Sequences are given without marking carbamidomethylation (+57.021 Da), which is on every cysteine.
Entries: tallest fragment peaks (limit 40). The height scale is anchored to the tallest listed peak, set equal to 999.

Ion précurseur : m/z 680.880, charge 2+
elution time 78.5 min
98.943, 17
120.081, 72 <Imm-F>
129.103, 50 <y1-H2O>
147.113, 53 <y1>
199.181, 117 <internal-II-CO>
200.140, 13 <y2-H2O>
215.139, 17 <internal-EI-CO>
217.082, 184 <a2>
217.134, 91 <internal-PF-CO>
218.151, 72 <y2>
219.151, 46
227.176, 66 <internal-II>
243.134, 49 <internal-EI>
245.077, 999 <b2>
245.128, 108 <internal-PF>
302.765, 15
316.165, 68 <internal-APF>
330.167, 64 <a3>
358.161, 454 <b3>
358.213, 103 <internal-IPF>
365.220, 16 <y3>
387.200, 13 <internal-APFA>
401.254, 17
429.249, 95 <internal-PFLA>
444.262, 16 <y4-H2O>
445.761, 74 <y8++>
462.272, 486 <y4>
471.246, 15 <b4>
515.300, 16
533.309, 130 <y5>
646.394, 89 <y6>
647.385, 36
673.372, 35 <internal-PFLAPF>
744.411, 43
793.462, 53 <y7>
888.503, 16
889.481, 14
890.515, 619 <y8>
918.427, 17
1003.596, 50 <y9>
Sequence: DEIIPFLAPFAK (confident)
Elemental formula: C67H101N13O17
Share of listed intensity explained: 95%
Cleavages seen: 10 of 11
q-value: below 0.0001

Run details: Sample source (organism): Drosophila melanogaster. Conditions of this sample: material: flight muscle. For digestion, trypsin was used. MS2 spectra: HCD, acquired on Q Exactive HF.